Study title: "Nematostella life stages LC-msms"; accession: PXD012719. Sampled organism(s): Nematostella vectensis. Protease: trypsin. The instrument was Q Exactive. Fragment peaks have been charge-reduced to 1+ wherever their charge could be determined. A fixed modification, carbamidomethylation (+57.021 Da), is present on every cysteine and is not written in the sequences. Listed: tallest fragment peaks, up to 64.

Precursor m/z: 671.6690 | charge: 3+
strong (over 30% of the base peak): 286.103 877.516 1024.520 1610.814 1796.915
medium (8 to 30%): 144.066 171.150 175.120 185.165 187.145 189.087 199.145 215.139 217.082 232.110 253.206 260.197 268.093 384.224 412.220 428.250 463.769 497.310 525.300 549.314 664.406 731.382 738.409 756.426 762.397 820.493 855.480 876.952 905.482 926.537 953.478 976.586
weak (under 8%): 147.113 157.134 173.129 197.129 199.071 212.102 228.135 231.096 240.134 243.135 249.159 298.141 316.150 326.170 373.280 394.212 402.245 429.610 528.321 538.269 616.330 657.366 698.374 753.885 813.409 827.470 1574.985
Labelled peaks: y13 = 1610.814 | b3-H2O = 286.103 | y8 = 1024.520 | y15 = 1796.915 | a2 = 189.087 | y1 = 175.120 | y7 = 953.478 | b2 = 217.082 | y4 = 549.314 | y12(2+) = 762.397 | b2-H2O = 199.071 | y3 = 402.245 | y12-NH3(2+) = 753.885 | int. VSE-H2O = 298.141 | int. VSE = 316.150
Top candidate: DTSVSEIEKAFEQFINR (confidence 99%)
Mods: none
Precursor error: +0.0 ppm
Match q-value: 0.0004
Residues the ladder does not order: D1-T2, S3-V4, E6-K9, F11-Q13, I15-N16